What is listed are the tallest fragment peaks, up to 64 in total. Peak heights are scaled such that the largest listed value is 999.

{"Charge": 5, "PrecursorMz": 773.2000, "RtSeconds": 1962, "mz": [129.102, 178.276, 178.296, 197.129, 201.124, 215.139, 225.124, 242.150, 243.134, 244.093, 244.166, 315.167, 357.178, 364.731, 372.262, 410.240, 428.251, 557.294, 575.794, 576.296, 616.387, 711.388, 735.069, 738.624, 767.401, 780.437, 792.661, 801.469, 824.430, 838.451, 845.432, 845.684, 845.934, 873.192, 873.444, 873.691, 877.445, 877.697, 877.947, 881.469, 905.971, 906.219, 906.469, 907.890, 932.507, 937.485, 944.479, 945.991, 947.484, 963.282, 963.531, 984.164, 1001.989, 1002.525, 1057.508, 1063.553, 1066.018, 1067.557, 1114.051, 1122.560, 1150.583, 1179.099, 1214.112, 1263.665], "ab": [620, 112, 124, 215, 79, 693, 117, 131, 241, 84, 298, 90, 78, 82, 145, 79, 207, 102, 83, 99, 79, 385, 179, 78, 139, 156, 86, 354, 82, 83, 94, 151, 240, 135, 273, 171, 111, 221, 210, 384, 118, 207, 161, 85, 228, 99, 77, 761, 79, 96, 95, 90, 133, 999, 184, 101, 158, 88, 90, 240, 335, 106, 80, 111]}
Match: EIIQDVTLHDLDVANARPQGGQDILSMMGQLMKPK
Estimated confidence: 90%
Mods: none | Precursor mass error: +1.3 ppm | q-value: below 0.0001 | Stretches of unproven order: E1-I2, I3-L8, H9-A14, N15-I24, G29-Q30, L31-M32, P34-K35
Annotation: 129.102 is y1-H2O; 215.139 is a2; 225.124 is b2-H2O; 243.134 is b2; 244.166 is y2; 357.178 is internal-IQD; 372.262 is y3; 575.794 is y10²⁺; 576.296 is y10²⁺ M+1; 616.387 is y5; 767.401 is y21³⁺; 801.469 is y7; 932.507 is y8; 984.164 is y27³⁺; 1063.553 is y9; 1150.583 is y10; 1263.665 is y11

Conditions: The sample was prepared from Mus musculus. Recorded for this sample: material: chromatoid body from testis; genotype: control (Smg6 floxed, Ngn3-Cre negative); extract: DDX4 immunoprecipitation (chromatoid body isolation). Proteins were cut into peptides with trypsin. Mass spectrometer: LTQ Orbitrap Elite. Fragmentation method: HCD.